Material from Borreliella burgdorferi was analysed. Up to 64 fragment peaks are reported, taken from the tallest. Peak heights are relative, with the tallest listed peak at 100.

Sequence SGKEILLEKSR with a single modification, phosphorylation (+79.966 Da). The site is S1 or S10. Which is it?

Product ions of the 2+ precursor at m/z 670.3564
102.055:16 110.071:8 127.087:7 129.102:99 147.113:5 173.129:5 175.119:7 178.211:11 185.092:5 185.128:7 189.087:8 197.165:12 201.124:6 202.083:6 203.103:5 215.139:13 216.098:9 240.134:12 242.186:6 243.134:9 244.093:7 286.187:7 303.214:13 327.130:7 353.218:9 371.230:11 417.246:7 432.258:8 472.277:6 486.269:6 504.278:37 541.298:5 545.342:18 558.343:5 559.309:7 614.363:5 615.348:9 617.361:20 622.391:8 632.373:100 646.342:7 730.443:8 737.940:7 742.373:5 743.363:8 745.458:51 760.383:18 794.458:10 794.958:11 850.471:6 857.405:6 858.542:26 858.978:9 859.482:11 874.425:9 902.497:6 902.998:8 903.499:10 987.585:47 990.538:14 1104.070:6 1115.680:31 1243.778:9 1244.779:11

The position is S1, as in S(ph)GKEILLEKSR. Modification at S1 explains y5 at 632.373, y6 at 745.458 and y8 at 987.585; modification at S10 does not.

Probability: 0.99
Annotation: 175.12 -> y1, 632.37 -> y5, 745.46 -> y6, 858.54 -> y7, 987.59 -> y8, 1115.68 -> y9, 558.34 -> y9 2+, 614.36 -> y5-H2O, 615.35 -> y5-NH3, 353.22 -> internal KEI-H2O, 371.23 -> internal KEI, 102.06 -> imm. E